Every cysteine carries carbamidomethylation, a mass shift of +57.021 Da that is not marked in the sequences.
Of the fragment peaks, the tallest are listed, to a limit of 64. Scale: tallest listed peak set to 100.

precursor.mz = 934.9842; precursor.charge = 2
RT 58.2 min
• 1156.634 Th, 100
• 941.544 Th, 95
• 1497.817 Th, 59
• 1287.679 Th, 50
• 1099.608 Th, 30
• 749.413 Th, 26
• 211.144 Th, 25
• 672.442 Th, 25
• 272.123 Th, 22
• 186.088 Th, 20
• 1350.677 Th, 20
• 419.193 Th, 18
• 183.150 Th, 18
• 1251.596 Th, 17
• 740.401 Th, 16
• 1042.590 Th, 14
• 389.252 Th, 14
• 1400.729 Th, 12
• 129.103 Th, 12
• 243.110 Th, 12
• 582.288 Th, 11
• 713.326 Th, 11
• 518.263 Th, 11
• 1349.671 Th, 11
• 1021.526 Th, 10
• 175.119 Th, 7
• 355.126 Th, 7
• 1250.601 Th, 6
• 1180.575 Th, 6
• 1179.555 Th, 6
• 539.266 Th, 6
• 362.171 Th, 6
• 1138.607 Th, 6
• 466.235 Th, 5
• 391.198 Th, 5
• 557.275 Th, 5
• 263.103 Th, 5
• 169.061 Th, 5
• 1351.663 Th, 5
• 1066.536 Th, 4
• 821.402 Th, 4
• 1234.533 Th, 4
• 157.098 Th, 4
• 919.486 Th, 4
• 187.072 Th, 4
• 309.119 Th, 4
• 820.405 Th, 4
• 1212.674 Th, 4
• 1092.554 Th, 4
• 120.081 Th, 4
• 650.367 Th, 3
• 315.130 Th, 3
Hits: {"GQGEPLMGGTPGDALVTIR": "99%"}
Monoisotopic mass: 1867.9462 Da | Precursor mass error: +4.1 ppm | Matched intensity: 71% | Backbone bonds with an ion: 11 of 18 | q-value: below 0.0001 | Species: Brucella abortus | Neutral mass: 1867.954 Da
Annotated peaks: [(1156.634, "y12"), (941.544, "y9"), (1497.817, "y15"), (1287.679, "y13"), (1099.608, "y11"), (749.413, "y15^2"), (211.144, "internal-PL"), (672.442, "y6"), (186.088, "b2"), (183.150, "internal-PL-CO"), (740.401, "y15-H2O^2"), (1042.590, "y10"), (389.252, "y3"), (243.110, "b3"), (582.288, "b6"), (713.326, "b7"), (175.119, "y1"), (355.126, "b4-NH3"), (557.275, "internal-PLMGGT"), (169.061, "b2-NH3"), (187.072, "internal-GE"), (315.130, "internal-QGE")]
Probably co-isolated: GVDFVVANTDAQALTMSK/2 at m/z 933.97, with b2 157.098, b3 272.123, b4 419.193, y4 466.235, b5 518.263, y12 1250.601, y13 1349.671

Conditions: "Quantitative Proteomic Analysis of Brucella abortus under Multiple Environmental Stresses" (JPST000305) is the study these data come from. The material is from Brucella abortus. Brucella abortus was exposed for 3 h to seven single stresses (serum, nutrient starvation, acid/heat/salt/osmotic, peroxide/nitric oxide, oxygen deficiency, iron limitation, polymyxin B) and a combined multi-stress, then compared with a control grown in tryptic soy broth. Label-free proteomics quantified the proteome changes, with two biological and two technical replicates per condition. Recorded for this sample: strain: 104-M; material: cells. The protein sample was treated with trypsin for digestion. MS/MS acquired on Q Exactive.